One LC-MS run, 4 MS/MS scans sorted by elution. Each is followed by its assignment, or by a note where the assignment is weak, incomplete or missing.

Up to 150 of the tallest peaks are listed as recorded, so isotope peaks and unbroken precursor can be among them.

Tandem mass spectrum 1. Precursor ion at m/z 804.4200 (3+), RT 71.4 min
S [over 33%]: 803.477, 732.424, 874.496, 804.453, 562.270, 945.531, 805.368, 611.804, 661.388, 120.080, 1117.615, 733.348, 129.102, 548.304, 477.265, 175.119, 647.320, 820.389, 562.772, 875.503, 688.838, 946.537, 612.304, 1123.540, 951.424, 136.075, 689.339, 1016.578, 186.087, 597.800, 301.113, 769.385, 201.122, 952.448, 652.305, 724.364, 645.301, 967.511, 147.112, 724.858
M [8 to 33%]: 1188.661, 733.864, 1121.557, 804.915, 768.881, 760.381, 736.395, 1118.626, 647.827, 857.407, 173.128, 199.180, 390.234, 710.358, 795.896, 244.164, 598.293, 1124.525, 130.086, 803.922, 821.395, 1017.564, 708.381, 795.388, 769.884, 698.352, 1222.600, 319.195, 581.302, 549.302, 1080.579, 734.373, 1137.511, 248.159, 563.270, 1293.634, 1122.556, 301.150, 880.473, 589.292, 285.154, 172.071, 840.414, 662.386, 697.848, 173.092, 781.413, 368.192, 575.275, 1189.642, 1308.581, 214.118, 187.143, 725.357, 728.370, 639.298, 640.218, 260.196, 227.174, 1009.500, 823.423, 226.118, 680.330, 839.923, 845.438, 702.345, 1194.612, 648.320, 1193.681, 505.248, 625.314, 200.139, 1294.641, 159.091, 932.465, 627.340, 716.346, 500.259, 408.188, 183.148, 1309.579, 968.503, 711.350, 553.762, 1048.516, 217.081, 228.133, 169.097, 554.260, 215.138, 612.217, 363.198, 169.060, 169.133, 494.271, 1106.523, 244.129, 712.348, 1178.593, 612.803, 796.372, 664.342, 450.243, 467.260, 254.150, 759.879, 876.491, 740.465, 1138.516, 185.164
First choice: KVEHEISEGNVATAAAAALASAATK selected as M+1 (90%)
Intensity explained: 53%; Precursor neutral mass: 2410.238 Da (M+1 peak)
Labelled peaks: y8 at 732.424 | y10 at 874.496 | b10(2+) at 562.270 | y11 at 945.531 | b11(2+) at 611.804 | y7 at 661.388 | y13 at 1117.615 | y1-H2O at 129.102 | y6 at 548.304 | y5 at 477.265 | b12(2+) at 647.320 | b10(2+) M+1 at 562.772 | y10 M+1 at 875.503 | b13-H2O(2+) at 688.838 | y11 M+1 at 946.537 | b11(2+) M+1 at 612.304 | b10 at 1123.540 | b13-H2O(2+) M+1 at 689.339 | y12 at 1016.578 | internal-EGN at 301.113 | b15(2+) M+1 at 769.385 | internal-IS at 201.122 | b14-H2O(2+) at 724.364 | b20(2+) at 967.511 | y1 at 147.112 | y14 at 1188.661 | b15(2+) at 768.881 | b15-NH3(2+) at 760.381 | b6 at 736.395 | y13 M+1 at 1118.626 | b12(2+) M+1 at 647.827 | internal-IS-CO at 173.128 | y4 at 390.234 | b16-NH3(2+) at 795.896 | y1-NH3 at 130.086 | b16-H2O(2+) at 795.388 | b15(2+) M+2 at 769.884 | b13(2+) M+1 at 698.352 | b11 at 1222.600 | y3 at 319.195 | y6 M+1 at 549.302 | y2 at 248.159 | b10(2+) M+2 at 563.270 | b12 at 1293.634 | internal-ASAA at 301.150 | internal-NVA at 285.154 | internal-GN at 172.071 | y7 M+1 at 662.386 | b13(2+) at 697.848 | internal-AT at 173.092 | internal-NV at 214.118 | y23(3+) at 728.370 | b9 at 1009.500 | b7 at 823.423 | internal-ATA-H2O at 226.118 | b17(2+) at 839.923 | a11 at 1194.612 | b9(2+) at 505.248 | b12 M+1 at 1294.641 | b10-NH3(2+) at 553.762 | internal-SE at 217.081 | b10-NH3(2+) M+1 at 554.260 | b4 at 494.271 | b10-NH3 at 1106.523 | internal-ATA at 244.129 | b11(2+) M+2 at 612.803 | b15-H2O(2+) at 759.879

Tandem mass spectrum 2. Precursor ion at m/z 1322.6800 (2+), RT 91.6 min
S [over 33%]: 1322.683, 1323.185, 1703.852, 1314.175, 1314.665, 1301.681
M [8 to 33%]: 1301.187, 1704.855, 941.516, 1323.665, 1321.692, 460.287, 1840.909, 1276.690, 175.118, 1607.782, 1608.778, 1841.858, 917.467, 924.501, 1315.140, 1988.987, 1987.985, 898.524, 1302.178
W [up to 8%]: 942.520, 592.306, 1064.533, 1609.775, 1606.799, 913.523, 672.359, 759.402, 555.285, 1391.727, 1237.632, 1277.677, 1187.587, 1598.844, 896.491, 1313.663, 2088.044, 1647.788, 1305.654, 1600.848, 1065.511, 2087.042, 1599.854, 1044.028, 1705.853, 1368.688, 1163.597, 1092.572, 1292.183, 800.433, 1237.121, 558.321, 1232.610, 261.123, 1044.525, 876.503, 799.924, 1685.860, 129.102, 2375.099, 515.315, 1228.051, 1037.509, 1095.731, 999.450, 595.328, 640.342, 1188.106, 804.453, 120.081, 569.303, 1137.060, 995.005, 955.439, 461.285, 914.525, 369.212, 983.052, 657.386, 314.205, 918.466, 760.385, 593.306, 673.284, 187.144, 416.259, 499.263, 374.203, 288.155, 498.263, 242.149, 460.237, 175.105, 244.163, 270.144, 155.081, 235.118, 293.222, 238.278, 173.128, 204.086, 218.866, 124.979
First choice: [Carbamyl]-KVTSVVFHPSQDLVFSASPDATIR (95%)
Intensity explained: 67%; Precursor neutral mass: 2643.345 Da
Labelled peaks: p(2+) at 1322.683 | p(2+) M+1 at 1323.185 | y16 at 1703.852 | p-NH3(2+) at 1314.175 | p-NH3(2+) M+1 at 1314.665 | y16 M+1 at 1704.855 | b8 at 941.516 | y4 at 460.287 | y17 at 1840.909 | y12 at 1276.690 | y1 at 175.118 | y9 at 917.467 | b8-NH3 at 924.501 | y18 M+1 at 1988.987 | y18 at 1987.985 | b8 M+1 at 942.520 | y10 at 1064.533 | y15 at 1606.799 | a8 at 913.523 | y6 at 672.359 | y7 at 759.402 | y13 at 1391.727 | y23(2+) M+1 at 1237.632 | y22(2+) at 1187.587 | p-H2O(2+) at 1313.663 | y19 M+1 at 2088.044 | y19 at 2087.042 | y19(2+) at 1044.028 | y16 M+2 at 1705.853 | b12 at 1368.688 | y11 at 1163.597 | y23(2+) at 1237.121 | b5 at 558.321 | y19(2+) M+1 at 1044.525 | y16-H2O at 1685.860 | b7 at 804.453 | immonium F at 120.081 | y21(2+) at 1137.060 | a8 M+1 at 914.525 | b6 at 657.386 | y9 M+1 at 918.466 | y14(2+) at 760.385 | internal-VTS at 288.155 | internal-VTS-H2O at 270.144 | internal-HP at 235.118

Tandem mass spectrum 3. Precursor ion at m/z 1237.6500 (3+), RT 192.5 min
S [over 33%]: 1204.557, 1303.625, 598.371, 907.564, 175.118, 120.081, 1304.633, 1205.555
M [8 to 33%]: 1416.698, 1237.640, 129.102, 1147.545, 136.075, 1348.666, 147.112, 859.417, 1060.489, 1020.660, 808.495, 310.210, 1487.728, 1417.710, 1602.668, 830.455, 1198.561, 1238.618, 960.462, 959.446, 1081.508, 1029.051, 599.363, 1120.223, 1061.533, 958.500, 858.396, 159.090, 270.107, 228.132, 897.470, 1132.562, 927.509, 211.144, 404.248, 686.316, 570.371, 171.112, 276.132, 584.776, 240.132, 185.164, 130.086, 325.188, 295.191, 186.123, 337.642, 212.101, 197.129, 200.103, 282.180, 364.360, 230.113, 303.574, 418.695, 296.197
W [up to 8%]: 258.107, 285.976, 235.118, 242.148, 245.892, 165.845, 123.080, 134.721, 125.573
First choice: RIQSIPLVIGQFLEAVDQNTAIVGSTTGSNYYVR selected as M+1 (75%); or RIQSIPLVIGQFLEAVDQ[Deamidated]NTAIVGSTTGSNYYVR (5%); or RIQSIPLVIGQFLEAVDQN[Deamidated]TAIVGSTTGSNYYVR (5%)
Precursor neutral mass: 3709.928 Da (M+1 peak)
Labelled peaks for the leading candidate: y11 at 1204.557 | y12 at 1303.625 | b5 at 598.371 | b8 at 907.564 | y1 at 175.118 | immonium F at 120.081 | y12 M+1 at 1304.633 | y11 M+1 at 1205.555 | y13 at 1416.698 | y10 at 1147.545 | immonium Y at 136.075 | y9 at 1060.489 | b9 at 1020.660 | b7 at 808.495 | internal-PLV at 310.210 | y14 at 1487.728 | y13 M+1 at 1417.710 | y8 at 959.446 | y7 at 858.396 | internal-IP at 211.144 | a5 at 570.371 | internal-IG at 171.112 | internal-QF at 276.132 | internal-IQ at 242.148

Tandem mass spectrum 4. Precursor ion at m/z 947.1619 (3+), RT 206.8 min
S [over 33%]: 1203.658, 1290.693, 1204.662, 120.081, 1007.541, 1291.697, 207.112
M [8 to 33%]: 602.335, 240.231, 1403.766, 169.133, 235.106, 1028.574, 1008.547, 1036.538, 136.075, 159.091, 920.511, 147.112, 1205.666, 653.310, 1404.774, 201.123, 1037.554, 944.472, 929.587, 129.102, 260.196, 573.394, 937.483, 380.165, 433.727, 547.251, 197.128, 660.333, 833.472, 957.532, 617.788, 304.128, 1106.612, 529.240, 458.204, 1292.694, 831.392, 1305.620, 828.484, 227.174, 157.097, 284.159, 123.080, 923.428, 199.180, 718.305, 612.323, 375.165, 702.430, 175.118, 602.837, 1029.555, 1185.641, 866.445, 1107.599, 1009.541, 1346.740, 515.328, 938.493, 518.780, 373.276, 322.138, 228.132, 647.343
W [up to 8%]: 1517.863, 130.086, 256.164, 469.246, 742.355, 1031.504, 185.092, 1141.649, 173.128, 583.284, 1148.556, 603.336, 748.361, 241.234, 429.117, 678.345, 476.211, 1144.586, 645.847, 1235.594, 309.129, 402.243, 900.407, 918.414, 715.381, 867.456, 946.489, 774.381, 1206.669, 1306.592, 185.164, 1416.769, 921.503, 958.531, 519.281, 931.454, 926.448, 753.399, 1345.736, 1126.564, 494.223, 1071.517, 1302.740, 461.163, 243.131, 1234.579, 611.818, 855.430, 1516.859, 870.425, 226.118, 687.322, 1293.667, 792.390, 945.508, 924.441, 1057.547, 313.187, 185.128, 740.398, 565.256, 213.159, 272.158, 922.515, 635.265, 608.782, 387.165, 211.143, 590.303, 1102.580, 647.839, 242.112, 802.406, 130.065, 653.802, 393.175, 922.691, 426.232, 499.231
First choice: SFSATALNMLESALLSPVSSMESLLLK (99%)
Intensity explained: 59%; Precursor neutral mass: 2838.464 Da
Labelled peaks: y11 at 1203.658 | y12 at 1290.693 | y11 M+1 at 1204.662 | immonium F at 120.081 | y9 at 1007.541 | y12 M+1 at 1291.697 | a2 at 207.112 | y11(2+) at 602.335 | y13 at 1403.766 | internal-PV-CO at 169.133 | b2 at 235.106 | y9 M+1 at 1008.547 | y8 at 920.511 | y1 at 147.112 | y11 M+2 at 1205.666 | y13 M+1 at 1404.774 | internal-LS at 201.123 | y1-H2O at 129.102 | y2 at 260.196 | y5 at 573.394 | b6-H2O at 547.251 | internal-PV at 197.128 | b7-H2O at 660.333 | y7 at 833.472 | b3-H2O at 304.128 | y10 at 1106.612 | y12 M+2 at 1292.694 | b13-H2O at 1305.620 | internal-LL at 227.174 | internal-SP-CO at 157.097 | internal-SPV at 284.159 | b9 at 923.428 | internal-LL-CO at 199.180 | b4-H2O at 375.165 | y6 at 702.430 | y11(2+) M+1 at 602.837 | y11-H2O at 1185.641 | y3 at 373.276 | b3 at 322.138 | internal-LN at 228.132 | y1-NH3 at 130.086 | internal-SP at 185.092 | internal-LS-CO at 173.128 | y11(2+) M+2 at 603.336 | b7 at 678.345 | b5-H2O at 476.211 | y12(2+) at 645.847 | b8-H2O at 774.381 | y11 M+3 at 1206.669 | b13-NH3 at 1306.592 | b5 at 494.223 | internal-LE at 243.131 | b12-H2O at 1234.579 | y14 at 1516.859 | b8 at 792.390 | internal-AL at 185.128 | b6 at 565.256 | internal-SAL at 272.158 | b4 at 393.175

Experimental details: The origin of the sample is Homo sapiens. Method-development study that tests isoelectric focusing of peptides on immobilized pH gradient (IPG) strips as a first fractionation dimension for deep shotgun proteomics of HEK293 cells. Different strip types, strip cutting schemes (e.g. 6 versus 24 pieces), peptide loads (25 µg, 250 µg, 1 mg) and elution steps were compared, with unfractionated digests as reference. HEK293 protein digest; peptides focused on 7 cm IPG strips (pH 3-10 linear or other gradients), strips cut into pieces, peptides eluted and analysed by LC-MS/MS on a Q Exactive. Sample details: run type: fraction series; strain: HEK293; material: cells; dose: 1 mg peptide; fraction: 03. The protease here was trypsin. The technique used to fragment the peptides was HCD.